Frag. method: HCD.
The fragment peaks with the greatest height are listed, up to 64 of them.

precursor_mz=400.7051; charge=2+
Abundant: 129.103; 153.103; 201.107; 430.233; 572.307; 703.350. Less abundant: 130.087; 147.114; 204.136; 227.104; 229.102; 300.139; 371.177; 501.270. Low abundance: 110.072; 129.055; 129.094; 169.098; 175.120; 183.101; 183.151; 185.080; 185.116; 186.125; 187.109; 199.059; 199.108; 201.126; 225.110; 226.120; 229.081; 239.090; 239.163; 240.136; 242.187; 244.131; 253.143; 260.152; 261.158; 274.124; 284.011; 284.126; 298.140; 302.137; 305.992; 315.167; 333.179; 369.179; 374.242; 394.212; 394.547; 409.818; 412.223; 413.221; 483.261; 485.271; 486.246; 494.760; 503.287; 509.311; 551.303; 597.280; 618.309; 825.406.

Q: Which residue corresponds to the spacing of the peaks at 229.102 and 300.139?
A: It works out to 71.037, which fits alanine (A) (residue mass 71.037).

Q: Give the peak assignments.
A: 430.233 is y4, 572.307 is y6, 201.107 is a2, 703.350 is y7, 129.103 is y1-H2O, 204.136 is y2, 229.102 is b2, 501.270 is y5, 300.139 is b3, 371.177 is b4, 227.104 is internal PE, 147.114 is y1, 130.087 is y1-NH3, 412.223 is y4-H2O, 186.125 is y2-H2O, 284.126 is internal PEG, 315.167 is y3-H2O, 169.098 is internal AP, 333.179 is y3, 240.136 is internal AAP, 483.261 is y5-H2O, 199.108 is internal PE-CO, 298.140 is internal APE, 187.109 is y2-NH3, 369.179 is internal AAPE, 274.124 is internal MAA, 597.280 is b6

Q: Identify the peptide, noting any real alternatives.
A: PMAAPEGK - 0.99